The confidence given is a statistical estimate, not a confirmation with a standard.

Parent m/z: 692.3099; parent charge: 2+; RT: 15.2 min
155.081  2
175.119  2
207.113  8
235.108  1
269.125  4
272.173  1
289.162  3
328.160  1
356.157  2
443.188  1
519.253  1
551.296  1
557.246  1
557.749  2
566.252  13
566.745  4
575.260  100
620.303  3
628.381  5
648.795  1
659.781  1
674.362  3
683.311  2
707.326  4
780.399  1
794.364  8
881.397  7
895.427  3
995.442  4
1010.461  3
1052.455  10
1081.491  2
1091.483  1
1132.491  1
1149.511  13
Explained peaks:
175.119 y1
289.162 y3
519.253 y5
620.303 y6
707.326 y7
794.364 y8
881.397 y9
995.442 y10
1052.455 y11
1149.511 y12
575.260 y12²⁺
648.795 y13²⁺
235.108 b2
1132.491 y12-NH3
566.252 y12-H2O²⁺
566.745 y12-NH3²⁺
207.113 a2
683.311 p-H2O²⁺
155.081 internal-PG
269.125 internal-PGN
356.157 internal-PGNS
443.188 internal-PGNSS
Proposed sequence: SFPGNSSSTTEGGR (high, 99%)
Mods: none; Theoretical neutral mass: 1382.6062 Da; Cleavage: one end was not made by the enzyme

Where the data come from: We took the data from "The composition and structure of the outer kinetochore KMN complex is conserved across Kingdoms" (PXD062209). Sample organism: Arabidopsis thaliana. Sample details: material: cell suspension culture; extract: GSrhino affinity purification, on-bead digest. Proteolysis was carried out with trypsin. The peptides were measured on Q Exactive.